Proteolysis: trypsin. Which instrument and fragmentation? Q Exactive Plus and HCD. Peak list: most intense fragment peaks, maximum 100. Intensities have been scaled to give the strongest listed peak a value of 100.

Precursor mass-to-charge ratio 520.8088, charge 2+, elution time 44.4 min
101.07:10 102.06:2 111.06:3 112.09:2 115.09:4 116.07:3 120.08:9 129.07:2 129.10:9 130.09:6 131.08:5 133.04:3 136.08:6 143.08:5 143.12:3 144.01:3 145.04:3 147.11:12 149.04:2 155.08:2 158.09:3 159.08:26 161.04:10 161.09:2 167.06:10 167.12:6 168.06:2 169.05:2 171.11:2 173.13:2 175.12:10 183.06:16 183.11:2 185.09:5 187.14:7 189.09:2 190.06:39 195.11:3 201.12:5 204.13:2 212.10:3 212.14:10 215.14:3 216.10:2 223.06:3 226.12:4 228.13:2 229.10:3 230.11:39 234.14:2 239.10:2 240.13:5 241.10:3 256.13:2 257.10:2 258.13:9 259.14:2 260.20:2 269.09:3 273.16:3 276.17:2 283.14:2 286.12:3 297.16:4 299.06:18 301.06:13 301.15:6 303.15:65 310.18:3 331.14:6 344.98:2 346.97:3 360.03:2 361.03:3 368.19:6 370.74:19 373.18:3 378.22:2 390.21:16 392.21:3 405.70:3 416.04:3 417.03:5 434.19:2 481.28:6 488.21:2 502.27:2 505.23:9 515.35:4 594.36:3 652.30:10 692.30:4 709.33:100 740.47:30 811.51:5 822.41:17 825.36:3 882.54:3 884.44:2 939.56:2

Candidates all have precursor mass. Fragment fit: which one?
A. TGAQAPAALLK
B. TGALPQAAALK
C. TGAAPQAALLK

Pick C, TGAAPQAALLK. Per candidate, the matched b and y ions number 8 for A, 7 for B and 11 for C.

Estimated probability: 0.99
Fragment annotation: 101.07 Q immonium, 129.10 y1-18, 130.09 y1-17, 131.08 a2, 147.11 y1, 159.08 b2, 212.10 b3-18, 230.11 b3, 240.13 int. AAP, 260.20 y2, 273.16 a4, 283.14 b4-18, 297.16 int. APQ, 301.15 b4, 368.19 int. AAPQ, 370.74 y7^2+, 481.28 int. PQAAL, 515.35 y5, 594.36 int. PQAALL, 740.47 y7, 811.51 y8, 882.54 y9, 939.56 y10